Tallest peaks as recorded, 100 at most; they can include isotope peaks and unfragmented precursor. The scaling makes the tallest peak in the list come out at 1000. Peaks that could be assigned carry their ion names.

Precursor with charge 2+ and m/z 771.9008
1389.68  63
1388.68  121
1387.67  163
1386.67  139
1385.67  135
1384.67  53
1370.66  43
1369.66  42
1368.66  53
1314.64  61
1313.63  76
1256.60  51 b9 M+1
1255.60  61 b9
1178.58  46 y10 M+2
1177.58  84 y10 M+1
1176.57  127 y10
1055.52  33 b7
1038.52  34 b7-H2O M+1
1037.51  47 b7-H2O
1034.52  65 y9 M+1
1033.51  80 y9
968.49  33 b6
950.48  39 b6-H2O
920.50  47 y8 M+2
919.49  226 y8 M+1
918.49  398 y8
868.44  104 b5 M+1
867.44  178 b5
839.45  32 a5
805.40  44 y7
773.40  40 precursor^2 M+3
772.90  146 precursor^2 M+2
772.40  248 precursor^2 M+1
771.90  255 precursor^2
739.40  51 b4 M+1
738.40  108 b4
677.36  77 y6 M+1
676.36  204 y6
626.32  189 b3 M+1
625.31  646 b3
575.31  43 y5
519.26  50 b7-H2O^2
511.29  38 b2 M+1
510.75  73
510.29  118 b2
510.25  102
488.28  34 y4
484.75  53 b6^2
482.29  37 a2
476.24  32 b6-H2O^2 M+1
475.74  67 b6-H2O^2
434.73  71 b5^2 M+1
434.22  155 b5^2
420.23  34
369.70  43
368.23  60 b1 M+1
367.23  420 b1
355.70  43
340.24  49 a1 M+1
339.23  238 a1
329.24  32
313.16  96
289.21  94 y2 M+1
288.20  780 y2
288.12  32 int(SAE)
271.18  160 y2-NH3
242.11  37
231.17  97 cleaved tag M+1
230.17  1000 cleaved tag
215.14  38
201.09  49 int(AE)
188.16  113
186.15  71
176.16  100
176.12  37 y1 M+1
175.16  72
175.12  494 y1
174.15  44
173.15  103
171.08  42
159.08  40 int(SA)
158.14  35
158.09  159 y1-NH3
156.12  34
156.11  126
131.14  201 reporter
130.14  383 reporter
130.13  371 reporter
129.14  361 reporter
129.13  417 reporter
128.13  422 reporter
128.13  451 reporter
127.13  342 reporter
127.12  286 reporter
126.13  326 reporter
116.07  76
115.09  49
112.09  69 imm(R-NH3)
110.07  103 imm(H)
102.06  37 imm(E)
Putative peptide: [+229.1629]-HE[+14.0157]DLETSAELR
Est. probability: 0.90
PTMs: a TMT 6/10/11-plex tag on the N-terminus and methylation on E2
Precursor mass error: -1.2 ppm
Share of listed intensity explained: 84%
Bonds covered: 9 of 10
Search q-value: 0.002
Protein's organism: Mus musculus
Measured neutral mass: 1541.787 Da

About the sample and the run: Sample source (organism): Mus musculus. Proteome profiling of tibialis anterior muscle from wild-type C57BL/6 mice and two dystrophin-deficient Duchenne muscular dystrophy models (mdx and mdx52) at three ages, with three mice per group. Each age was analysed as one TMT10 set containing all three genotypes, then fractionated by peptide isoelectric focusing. Sample conditions: strain: C57BL/6 background; material: tibialis anterior muscle; health: mixed: healthy and Duchenne muscular dystrophy models; multiplexed genotypes: wild type, mdx, mdx52 (3 mice each); fraction: IEF fraction 58. Protease: trypsin. The measurements used Q Exactive as the mass spectrometer and HCD for fragmentation.